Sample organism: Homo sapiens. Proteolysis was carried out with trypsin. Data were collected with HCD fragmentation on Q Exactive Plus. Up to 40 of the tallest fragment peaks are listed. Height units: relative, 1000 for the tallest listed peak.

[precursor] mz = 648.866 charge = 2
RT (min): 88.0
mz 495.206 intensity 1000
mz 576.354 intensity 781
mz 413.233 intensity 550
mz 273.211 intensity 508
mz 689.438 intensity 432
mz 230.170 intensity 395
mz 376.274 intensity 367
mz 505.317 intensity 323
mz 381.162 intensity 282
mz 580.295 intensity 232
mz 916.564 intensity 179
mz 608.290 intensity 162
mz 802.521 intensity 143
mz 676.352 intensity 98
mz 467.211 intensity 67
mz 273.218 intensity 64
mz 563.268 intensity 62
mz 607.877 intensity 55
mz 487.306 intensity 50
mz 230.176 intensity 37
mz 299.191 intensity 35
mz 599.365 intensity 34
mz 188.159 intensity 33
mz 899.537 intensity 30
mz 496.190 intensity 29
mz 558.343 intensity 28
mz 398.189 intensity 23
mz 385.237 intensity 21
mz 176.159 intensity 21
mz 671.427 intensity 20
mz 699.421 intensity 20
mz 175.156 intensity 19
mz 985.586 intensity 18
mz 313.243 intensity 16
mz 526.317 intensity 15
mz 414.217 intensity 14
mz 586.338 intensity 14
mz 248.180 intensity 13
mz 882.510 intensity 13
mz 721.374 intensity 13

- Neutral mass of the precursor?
  Taking the proton mass 1.00728 off the m/z and then multiplying by 2 gives 1295.717 Da.

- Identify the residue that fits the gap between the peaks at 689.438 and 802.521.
  Observed difference: 113.083. Matching residue: leucine or isoleucine (L/I). Residue mass: 113.084.

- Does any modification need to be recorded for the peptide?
  Yes, it carries a TMT 6/10/11-plex tag on the N-terminus, trioxidation on C1 and a TMT 6/10/11-plex tag on K7.

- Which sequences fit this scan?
  (tmt)-C(triox)NLLAEK(tmt) (probable, 90%)

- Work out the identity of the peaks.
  {"b2": 495.206, "y3": 576.354, "y4": 689.438, "cleaved tag": 230.170, "y1": 376.274, "y2": 505.317, "b1": 381.162, "a3": 580.295, "y6": 916.564, "b3": 608.290, "y5": 802.521, "a2": 467.211, "y2-H2O": 487.306, "y6-NH3": 899.537, "y3-H2O": 558.343, "y4-H2O": 671.427, "b4": 721.374}

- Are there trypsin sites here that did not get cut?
  None were missed.

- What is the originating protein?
  Alpha-2-HS-glycoprotein (AHSG, P02765), residues 219 to 225 (shared; other genes: 1).